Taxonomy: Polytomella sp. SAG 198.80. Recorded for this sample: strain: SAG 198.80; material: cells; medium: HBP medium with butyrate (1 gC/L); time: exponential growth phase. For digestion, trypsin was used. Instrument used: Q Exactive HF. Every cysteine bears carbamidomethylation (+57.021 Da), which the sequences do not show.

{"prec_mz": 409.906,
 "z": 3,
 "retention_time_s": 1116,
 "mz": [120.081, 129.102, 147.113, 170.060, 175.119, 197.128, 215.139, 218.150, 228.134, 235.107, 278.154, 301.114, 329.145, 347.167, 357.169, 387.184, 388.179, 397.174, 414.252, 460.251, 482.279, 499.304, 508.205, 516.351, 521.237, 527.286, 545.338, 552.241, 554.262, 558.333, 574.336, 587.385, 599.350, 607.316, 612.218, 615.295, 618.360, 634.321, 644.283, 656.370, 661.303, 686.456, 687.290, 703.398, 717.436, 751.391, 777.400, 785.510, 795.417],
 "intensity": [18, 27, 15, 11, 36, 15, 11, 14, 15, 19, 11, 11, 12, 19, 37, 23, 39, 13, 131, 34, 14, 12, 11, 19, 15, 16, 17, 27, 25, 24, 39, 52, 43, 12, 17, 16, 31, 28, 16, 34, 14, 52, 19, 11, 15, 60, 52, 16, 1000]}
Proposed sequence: NVNDVVAQLKK
P(correct): 90%
Competing matches: n/a
Modified residues: none
Matched intensity: 7%
Bond coverage: 4 of 10
From protein: Clathrin/coatomer adaptor adaptin-like N-terminal domain-containing protein (PPAR00522_LOCUS16771, A0A7S0VJ97)
Measured neutral mass: 1226.696 Da
Order not shown by the fragments: N1-V5, Q8-K10
Ions assigned: 686.456 is y6 | 587.385 is y5 | 129.102 is y1-H2O | 516.351 is y4 | 147.113 is y1